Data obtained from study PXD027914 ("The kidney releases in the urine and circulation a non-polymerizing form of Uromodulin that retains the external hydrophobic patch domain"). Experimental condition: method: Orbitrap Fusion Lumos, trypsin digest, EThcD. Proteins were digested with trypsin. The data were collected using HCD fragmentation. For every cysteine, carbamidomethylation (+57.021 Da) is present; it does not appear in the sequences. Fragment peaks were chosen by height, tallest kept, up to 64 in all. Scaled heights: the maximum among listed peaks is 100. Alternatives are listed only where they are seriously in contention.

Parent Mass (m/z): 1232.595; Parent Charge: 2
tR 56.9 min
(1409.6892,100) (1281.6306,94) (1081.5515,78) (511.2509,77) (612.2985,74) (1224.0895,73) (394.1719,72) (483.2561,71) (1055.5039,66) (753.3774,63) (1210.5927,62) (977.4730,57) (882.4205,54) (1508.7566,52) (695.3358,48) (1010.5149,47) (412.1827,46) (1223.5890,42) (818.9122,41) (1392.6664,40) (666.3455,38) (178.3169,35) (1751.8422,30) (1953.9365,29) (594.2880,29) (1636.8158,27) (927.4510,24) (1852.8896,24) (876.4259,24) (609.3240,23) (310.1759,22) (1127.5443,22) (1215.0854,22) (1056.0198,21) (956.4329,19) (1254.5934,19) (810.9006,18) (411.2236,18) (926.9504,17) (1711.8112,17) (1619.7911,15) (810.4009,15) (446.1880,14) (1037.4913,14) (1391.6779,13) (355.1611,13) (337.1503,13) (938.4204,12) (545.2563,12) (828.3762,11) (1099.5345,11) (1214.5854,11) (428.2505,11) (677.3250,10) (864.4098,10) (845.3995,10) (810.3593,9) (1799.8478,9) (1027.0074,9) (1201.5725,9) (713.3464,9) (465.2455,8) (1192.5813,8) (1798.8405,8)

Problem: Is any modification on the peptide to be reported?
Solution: Yes. Modification list: cyclisation to pyroglutamate on the N-terminus.

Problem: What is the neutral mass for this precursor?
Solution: Neutral mass = 2 × (m/z − 1.00728) = 2463.175 Da.

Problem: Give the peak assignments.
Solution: [(310.1759, "y2"), (411.2236, "y3"), (609.3240, "y5"), (666.3455, "y6"), (753.3774, "y7"), (882.4205, "y8"), (1010.5149, "y9"), (1081.5515, "y10"), (1210.5927, "y11"), (1281.6306, "y12"), (1409.6892, "y13"), (1508.7566, "y14"), (1636.8158, "y15"), (818.9122, "y15++"), (1751.8422, "y16"), (876.4259, "y16++"), (1852.8896, "y17"), (926.9504, "y17++"), (1953.9365, "y18"), (977.4730, "y18++"), (1027.0074, "y19++"), (1127.5443, "y22++"), (355.1611, "b4"), (412.1827, "b5"), (511.2509, "b6"), (612.2985, "b7"), (713.3464, "b8"), (828.3762, "b9"), (956.4329, "b10"), (1055.5039, "b11"), (1254.5934, "b13"), (1711.8112, "b17"), (1798.8405, "b18"), (864.4098, "y8-H2O"), (1192.5813, "y11-H2O"), (1391.6779, "y13-H2O"), (1392.6664, "y13-NH3"), (1619.7911, "y15-NH3"), (810.4009, "y15-NH3++"), (337.1503, "b4-H2O"), (394.1719, "b5-H2O"), (594.2880, "b7-H2O"), (695.3358, "b8-H2O"), (810.3593, "b9-H2O"), (938.4204, "b10-H2O"), (1037.4913, "b11-H2O"), (483.2561, "a6"), (1223.5890, "p-H2O++"), (1224.0895, "p-NH3++"), (446.1880, "int TTDQ"), (810.9006, "y15-NH3++ isotope"), (927.4510, "y17++ isotope"), (1799.8478, "b18 isotope")]

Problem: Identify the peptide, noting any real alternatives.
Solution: (pyro)-QVGSGVTTDQVQAEAKESGPTTYK
Est. probability: 99%